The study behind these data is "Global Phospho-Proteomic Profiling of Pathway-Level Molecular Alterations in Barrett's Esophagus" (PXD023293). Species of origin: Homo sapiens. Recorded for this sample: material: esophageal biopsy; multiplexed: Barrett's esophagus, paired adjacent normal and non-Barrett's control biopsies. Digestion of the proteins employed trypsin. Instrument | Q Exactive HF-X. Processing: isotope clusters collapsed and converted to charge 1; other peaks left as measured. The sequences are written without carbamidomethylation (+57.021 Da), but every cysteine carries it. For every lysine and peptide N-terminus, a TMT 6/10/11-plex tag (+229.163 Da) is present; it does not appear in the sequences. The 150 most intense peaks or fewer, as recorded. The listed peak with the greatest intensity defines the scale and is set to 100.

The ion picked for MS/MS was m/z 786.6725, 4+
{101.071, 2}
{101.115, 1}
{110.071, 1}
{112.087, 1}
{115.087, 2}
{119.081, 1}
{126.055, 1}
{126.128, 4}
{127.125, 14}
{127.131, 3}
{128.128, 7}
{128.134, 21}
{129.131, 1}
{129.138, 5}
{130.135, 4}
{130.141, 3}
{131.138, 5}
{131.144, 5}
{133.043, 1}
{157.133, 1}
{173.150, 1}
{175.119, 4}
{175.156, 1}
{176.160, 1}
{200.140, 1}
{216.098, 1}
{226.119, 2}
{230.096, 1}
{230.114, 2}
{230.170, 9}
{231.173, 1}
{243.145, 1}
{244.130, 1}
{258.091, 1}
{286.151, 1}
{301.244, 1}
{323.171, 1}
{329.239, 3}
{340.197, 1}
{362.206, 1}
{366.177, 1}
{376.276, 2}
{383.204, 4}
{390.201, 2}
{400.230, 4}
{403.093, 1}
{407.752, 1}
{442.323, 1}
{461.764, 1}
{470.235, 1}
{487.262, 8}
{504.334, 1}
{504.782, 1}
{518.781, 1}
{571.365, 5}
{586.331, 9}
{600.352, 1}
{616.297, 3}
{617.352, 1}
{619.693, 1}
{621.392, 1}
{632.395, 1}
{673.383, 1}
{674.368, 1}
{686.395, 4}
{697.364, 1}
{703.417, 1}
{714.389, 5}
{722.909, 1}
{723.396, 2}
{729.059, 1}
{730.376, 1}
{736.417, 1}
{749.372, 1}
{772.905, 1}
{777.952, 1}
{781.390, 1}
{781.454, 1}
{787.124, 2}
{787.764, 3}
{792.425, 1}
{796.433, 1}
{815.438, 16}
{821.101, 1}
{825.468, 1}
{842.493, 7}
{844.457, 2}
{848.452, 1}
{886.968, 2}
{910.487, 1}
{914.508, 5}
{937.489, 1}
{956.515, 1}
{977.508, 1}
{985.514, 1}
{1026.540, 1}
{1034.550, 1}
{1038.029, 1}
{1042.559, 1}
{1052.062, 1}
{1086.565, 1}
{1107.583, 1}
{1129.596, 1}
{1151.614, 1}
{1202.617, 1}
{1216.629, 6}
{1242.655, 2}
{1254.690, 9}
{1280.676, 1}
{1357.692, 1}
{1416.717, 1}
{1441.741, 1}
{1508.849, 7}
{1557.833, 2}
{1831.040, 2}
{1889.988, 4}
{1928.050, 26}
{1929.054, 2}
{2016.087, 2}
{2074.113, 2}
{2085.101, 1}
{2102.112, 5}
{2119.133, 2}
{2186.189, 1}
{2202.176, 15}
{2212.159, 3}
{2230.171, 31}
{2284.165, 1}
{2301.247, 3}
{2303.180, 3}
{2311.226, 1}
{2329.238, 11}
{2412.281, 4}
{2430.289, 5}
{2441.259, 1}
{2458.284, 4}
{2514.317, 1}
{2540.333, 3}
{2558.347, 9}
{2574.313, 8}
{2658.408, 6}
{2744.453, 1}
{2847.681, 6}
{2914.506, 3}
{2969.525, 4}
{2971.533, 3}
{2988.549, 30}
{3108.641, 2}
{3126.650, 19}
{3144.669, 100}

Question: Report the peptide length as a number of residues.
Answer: A total of 25 residues.

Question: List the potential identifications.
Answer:
1. VLEDRPLSDKGSGDSSQVTQVSPQR (secure)

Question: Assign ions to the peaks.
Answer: 175.119 = y1 | 400.230 = y3 | 487.262 = y4 | 586.331 = y5 | 714.389 = y6 | 815.438 = y7 | 914.508 = y8 | 1042.559 = y9 | 1129.596 = y10 | 1216.629 = y11 | 1889.988 = y16 | 2458.284 = y21 | 329.239 = b1 | 442.323 = b2 | 571.365 = b3 | 686.395 = b4 | 842.493 = b5 | 1254.690 = b9 | 1928.050 = b14 | 2102.112 = b16 | 2230.171 = b17 | 2329.238 = b18 | 2430.289 = b19 | 2558.347 = b20 | 2744.453 = b22 | 286.151 = y2-17 | 383.204 = y3-17 | 470.235 = y4-17 | 697.364 = y6-17 | 2284.165 = y20-18 | 2441.259 = y21-17 | 825.468 = b5-17 | 461.764 = b6-17(2+) | 2085.101 = b16-17 | 2212.159 = b17-18 | 2311.226 = b18-18 | 2412.281 = b19-18 | 2540.333 = b20-18 | 301.244 = a1 | 2074.113 = a16 | 2202.176 = a17 | 2301.247 = a18 | 216.098 = int SQ | 226.119 = int PQ | 230.114 = int TQ | 101.071 = imm(Q) | 112.087 = imm(R-17) | 230.170 = tag ion | 126.128 = reporter ion | 127.125 = reporter ion | 127.131 = reporter ion | 128.128 = reporter ion | 128.134 = reporter ion | 129.131 = reporter ion | 129.138 = reporter ion | 130.135 = reporter ion | 130.141 = reporter ion | 131.138 = reporter ion | 131.144 = reporter ion | 231.173 = tag ion iso1 | 1929.054 = b14 iso1

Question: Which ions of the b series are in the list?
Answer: b1, b2, b3, b4, b5, b9, b14, b16, b17, b18, b19, b20 and b22.

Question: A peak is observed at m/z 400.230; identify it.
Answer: The m/z 400.230 peak is y3, meaning the last 3 residues (PQR), charge 1+.

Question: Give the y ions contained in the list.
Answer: y1, y3, y4, y5, y6, y7, y8, y9, y10, y11, y16 and y21.